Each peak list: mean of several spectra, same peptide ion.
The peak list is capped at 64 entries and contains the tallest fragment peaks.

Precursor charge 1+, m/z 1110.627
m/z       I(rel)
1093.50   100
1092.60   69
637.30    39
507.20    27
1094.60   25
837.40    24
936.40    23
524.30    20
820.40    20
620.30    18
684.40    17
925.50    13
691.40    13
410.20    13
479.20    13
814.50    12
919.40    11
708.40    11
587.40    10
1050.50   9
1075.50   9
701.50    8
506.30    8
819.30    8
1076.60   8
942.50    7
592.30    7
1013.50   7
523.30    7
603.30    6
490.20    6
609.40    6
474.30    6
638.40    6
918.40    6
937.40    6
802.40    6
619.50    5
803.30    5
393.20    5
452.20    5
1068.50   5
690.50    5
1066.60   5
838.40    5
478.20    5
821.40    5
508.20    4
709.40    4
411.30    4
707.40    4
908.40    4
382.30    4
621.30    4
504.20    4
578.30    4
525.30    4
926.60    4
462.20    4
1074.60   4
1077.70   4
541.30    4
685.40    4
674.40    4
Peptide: PAQINIAEVR, 99%
PTMs: none
Elemental formula: C48H83N15O15
Matched intensity: 56%
Cleavages seen: 7 of 9
Fragment assignments:
410.20: b4
411.30: b4 M+1
506.30: b5-H2O
524.30: b5
525.30: b5 M+1
587.40: y5
637.30: b6
638.40: b6 M+1
684.40: y6-NH3
685.40: y6-NH3 M+1
701.50: y6
708.40: b7
709.40: b7 M+1
814.50: y7
837.40: b8
838.40: b8 M+1
925.50: y8-NH3
926.60: y8-NH3 M+1
936.40: b9
937.40: b9 M+1
1092.60: parent-H2O
1093.50: parent-NH3

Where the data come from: The analysed material came from Escherichia coli. Acquired with CID fragmentation. MS2 resolution: low (0.5 m/z tolerance).